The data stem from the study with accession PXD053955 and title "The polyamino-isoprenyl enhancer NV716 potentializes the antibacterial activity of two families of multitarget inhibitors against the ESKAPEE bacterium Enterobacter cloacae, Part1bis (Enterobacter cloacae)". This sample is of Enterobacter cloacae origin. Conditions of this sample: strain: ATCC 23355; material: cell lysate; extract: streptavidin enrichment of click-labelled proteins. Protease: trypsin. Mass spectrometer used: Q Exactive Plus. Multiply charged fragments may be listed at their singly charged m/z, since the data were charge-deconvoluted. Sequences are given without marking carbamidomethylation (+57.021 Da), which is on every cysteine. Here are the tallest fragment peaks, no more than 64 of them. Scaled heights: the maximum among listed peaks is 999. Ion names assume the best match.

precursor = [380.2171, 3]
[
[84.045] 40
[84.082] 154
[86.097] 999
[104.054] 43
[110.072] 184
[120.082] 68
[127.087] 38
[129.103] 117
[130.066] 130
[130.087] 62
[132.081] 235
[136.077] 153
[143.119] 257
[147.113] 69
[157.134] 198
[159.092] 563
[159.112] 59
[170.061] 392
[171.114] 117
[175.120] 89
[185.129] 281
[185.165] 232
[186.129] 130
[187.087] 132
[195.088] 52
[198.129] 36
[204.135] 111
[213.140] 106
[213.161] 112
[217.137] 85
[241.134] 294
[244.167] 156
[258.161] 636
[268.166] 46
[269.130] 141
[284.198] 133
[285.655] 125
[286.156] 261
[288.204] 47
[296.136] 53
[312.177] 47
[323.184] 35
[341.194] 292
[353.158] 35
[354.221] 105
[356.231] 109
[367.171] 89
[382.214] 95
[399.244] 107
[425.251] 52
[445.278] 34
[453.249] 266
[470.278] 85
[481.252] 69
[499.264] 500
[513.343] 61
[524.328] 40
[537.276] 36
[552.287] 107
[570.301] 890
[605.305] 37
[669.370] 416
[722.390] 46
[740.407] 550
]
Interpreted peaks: 147.11 -> y1+ | 204.14 -> y2+ | 341.19 -> y3+ | 499.26 -> y5+ | 570.30 -> y6+ | 285.66 -> y6++ | 669.37 -> y7+ | 740.41 -> y8+ | 286.16 -> b2+ | 399.24 -> b3+ | 470.28 -> b4+ | 129.10 -> y1-H2O+ | 130.09 -> y1-NH3+ | 323.18 -> y3-H2O+ | 481.25 -> y5-H2O+ | 552.29 -> y6-H2O+ | 722.39 -> y8-H2O+ | 258.16 -> a2+ | 143.12 -> int. AV-CO | 157.13 -> int. IA-CO | 171.11 -> int. AV | 185.13 -> int. IA | 185.17 -> int. VI-CO | 195.09 -> int. HG | 213.16 -> int. VI | 284.20 -> int. VIA | 296.14 -> int. GTH | 353.16 -> int. GTHG | 367.17 -> int. AGTH | 84.08 -> imm. K-NH3 | 86.10 -> imm. L/I | 110.07 -> imm. H | 159.09 -> imm. W
Sequence: WVIAVAGTHGK
Match confidence: firm
Calculated monoisotopic mass: 1137.6295 Da | Precursor error: -0.0 ppm | Matched intensity: 71% | Protein's organism: Enterobacter cloacae | Neutral mass: 1137.629 Da | Order taken from the database: W1-V2, G7-T8